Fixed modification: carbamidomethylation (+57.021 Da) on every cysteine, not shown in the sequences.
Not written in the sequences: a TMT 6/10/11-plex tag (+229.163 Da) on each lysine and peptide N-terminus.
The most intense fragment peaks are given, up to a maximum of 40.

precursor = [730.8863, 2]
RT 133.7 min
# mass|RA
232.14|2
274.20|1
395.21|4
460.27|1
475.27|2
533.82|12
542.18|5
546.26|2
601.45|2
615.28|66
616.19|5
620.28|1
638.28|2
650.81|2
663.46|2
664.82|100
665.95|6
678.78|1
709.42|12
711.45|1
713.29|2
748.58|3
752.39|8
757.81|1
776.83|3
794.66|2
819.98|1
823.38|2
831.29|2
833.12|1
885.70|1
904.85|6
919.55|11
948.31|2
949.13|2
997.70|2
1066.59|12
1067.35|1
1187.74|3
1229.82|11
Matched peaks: 232.14 (y2) | 395.21 (y3) | 475.27 (b3) | 542.18 (y4) | 709.42 (b5) | 752.39 (y6) | 823.38 (y7) | 919.55 (b7) | 1066.59 (b8) | 1229.82 (b9)
Hits:
#1 GTSYAPIFYVN (confident)
Modifications: only the fixed ones
Precursor error: +2.1 ppm
Bond coverage: 6 of 10
Species: Paratrimastix pyriformis
Termini: one end was not made by the enzyme
Order taken from the database: G1-S3, P6-I7, V10-N11

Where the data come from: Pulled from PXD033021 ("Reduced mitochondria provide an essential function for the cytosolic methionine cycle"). Species of origin: Paratrimastix pyriformis. Experimental condition: material: cells; tmt channels: differential centrifugation subcellular fractions (LOPIT). Digested with trypsin. Which instrument and fragmentation? Orbitrap Fusion and CID. The fragment scans are low resolution (about ±0.5 m/z).